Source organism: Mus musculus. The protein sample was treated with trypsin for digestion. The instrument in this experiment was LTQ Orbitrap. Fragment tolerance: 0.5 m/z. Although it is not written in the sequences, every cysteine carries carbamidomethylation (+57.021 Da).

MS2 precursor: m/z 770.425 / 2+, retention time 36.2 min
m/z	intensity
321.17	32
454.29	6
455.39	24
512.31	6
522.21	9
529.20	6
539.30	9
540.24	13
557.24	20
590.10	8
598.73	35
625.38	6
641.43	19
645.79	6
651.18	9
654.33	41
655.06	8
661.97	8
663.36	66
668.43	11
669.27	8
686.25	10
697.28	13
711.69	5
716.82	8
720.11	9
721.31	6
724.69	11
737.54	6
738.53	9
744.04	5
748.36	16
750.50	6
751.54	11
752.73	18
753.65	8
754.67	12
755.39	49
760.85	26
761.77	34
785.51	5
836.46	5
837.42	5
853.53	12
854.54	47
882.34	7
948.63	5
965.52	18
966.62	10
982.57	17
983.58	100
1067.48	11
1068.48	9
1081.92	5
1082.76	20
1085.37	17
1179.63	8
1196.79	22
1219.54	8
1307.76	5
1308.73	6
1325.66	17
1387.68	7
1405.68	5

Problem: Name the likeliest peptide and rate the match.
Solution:
- TLENVEVNGEK(+6.02)PAK(+6.02) (prob. 0.99)

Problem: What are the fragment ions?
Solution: 321.17 [y3] | 455.39 [y4] | 529.20 [a5] | 539.30 [b5-H2O] | 540.24 [b5-NH3] | 557.24 [b5] | 598.73 [y11^2] | 641.43 [y6] | 654.33 [y12-H2O^2] | 663.36 [y12^2] | 668.43 [b6-H2O] | 686.25 [b6] | 720.11 [y13^2] | 737.54 [y7-H2O] | 738.53 [y7-NH3] | 755.39 [y7] | 761.77 [precursor-H2O^2] | 785.51 [b7] | 836.46 [y8-H2O] | 837.42 [y8-NH3] | 854.54 [y8] | 882.34 [b8-NH3] | 965.52 [y9-H2O] | 966.62 [y9-H2O M+1] | 983.58 [y9] | 1067.48 [b10-H2O] | 1082.76 [y10] | 1085.37 [b10] | 1179.63 [y11-NH3] | 1196.79 [y11] | 1219.54 [b11] | 1307.76 [y12-H2O] | 1308.73 [y12-NH3] | 1325.66 [y12] | 1387.68 [b13]